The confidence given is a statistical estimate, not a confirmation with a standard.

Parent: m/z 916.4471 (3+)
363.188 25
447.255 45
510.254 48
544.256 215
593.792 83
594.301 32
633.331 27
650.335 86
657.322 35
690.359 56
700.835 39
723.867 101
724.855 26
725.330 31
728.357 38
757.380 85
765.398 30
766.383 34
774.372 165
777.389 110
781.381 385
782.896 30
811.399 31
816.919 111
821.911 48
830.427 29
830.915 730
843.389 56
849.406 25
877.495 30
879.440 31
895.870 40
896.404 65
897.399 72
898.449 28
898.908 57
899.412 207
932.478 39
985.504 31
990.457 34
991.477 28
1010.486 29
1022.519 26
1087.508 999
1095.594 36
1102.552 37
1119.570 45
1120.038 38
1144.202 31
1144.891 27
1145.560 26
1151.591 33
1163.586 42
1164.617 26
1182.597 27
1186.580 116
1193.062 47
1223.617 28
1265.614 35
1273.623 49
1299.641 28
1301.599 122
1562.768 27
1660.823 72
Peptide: IMEGIREDLQ(deam)LFDVPFDAFFSEK [likely, 70%]
Ion assignments:
363.188 25 y3
447.255 45 unassigned
510.254 48 y4
544.256 215 y9++
593.792 83 b10++
594.301 32 unassigned
633.331 27 unassigned
650.335 86 b11++
657.322 35 y5
690.359 56 unassigned
700.835 39 unassigned
723.867 101 b12++
724.855 26 unassigned
725.330 31 int(PFDAFF)
728.357 38 y6
757.380 85 unassigned
765.398 30 unassigned
766.383 34 unassigned
774.372 165 unassigned
777.389 110 unassigned
781.381 385 b13++
782.896 30 unassigned
811.399 31 unassigned
816.919 111 unassigned
821.911 48 b14-H2O++
830.427 29 unassigned
830.915 730 b14++
843.389 56 y7
849.406 25 unassigned
877.495 30 unassigned
879.440 31 b15++
895.870 40 unassigned
896.404 65 unassigned
897.399 72 unassigned
898.449 28 unassigned
898.908 57 unassigned
899.412 207 unassigned
932.478 39 unassigned
985.504 31 unassigned
990.457 34 y8
991.477 28 unassigned
1010.486 29 b17++
1022.519 26 unassigned
1087.508 999 y9
1095.594 36 unassigned
1102.552 37 unassigned
1119.570 45 unassigned
1120.038 38 unassigned
1144.202 31 unassigned
1144.891 27 unassigned
1145.560 26 unassigned
1151.591 33 unassigned
1163.586 42 unassigned
1164.617 26 unassigned
1182.597 27 unassigned
1186.580 116 b10
1193.062 47 b20++
1223.617 28 unassigned
1265.614 35 unassigned
1273.623 49 unassigned
1299.641 28 unassigned
1301.599 122 y11
1562.768 27 unassigned
1660.823 72 b14

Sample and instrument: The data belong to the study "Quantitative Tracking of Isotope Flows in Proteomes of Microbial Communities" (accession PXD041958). Sample conditions: organism: acid mine drainage microbial community; material: biofilm; time: time point 0; setting: laboratory bioreactor, 40 °C, aerobic. Proteins were digested with trypsin. These are CID spectra acquired on LTQ Orbitrap Velos.